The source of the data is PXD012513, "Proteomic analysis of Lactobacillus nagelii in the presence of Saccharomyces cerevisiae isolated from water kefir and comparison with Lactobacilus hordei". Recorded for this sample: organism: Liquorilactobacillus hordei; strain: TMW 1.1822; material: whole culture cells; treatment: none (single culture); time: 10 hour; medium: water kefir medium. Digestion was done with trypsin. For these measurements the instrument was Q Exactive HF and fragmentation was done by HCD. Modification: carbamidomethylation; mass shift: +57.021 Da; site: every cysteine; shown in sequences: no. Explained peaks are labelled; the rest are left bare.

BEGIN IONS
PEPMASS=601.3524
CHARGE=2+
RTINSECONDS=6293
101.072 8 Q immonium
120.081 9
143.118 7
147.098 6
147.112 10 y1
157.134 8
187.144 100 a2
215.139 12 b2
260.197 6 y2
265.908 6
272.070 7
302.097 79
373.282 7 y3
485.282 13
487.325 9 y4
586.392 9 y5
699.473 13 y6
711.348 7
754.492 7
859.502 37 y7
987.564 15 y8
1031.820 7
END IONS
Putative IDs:
- TLQCLVNLLK 99%
Formula: C53H96N14O15S
Calculated monoisotopic mass: 1200.6900 Da
Precursor mass error: +0.2 ppm
Matched intensity: 59%
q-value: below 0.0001
Residues whose order the peaks leave open: T1-L2